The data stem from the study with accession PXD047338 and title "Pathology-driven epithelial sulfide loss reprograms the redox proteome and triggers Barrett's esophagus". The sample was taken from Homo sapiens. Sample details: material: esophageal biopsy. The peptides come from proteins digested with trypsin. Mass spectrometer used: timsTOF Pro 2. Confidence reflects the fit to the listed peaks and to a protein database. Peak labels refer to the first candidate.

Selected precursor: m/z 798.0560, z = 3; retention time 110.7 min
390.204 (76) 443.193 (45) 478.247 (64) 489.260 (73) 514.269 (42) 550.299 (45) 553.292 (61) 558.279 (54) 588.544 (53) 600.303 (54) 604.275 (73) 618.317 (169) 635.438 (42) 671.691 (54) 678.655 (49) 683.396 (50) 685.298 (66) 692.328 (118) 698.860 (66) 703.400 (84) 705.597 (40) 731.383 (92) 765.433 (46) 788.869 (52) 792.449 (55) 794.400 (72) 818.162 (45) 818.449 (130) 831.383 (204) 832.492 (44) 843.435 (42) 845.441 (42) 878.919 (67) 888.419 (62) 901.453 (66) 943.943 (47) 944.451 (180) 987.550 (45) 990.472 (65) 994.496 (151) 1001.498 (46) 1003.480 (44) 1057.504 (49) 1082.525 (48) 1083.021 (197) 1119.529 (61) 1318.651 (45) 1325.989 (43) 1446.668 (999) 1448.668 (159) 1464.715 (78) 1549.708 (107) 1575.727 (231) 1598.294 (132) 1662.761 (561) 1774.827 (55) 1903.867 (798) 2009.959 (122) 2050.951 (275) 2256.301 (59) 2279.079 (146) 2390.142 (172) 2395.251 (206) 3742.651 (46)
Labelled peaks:
mz,ion
390.20,internal-LFE
478.25,y4
600.30,b5-H2O
618.32,b5
703.40,a6
731.38,b6
831.38,y14++
878.92,y15-H2O++
943.94,y16-NH3++
1082.53,y18++
1119.53,y9
1446.67,y12
1774.83,y15
1903.87,y16
2050.95,y17
2279.08,y19
Candidate: LDLFEISQPTEDLEFHGVM[+15.9949]R (90%)
Modified residues: oxidation on M19
Elemental formula: C106H162N26O35S
Precursor error: +1.9 ppm
Explained intensity: 43%
Backbone bonds with an ion: 9 of 19
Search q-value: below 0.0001
Source protein: Afadin (AFDN, P55196)
Protein positions: 25-44
Protein's organism: Homo sapiens
Residues the ladder does not order: S7-Q8, P9-E11, D12-H16, G17-R20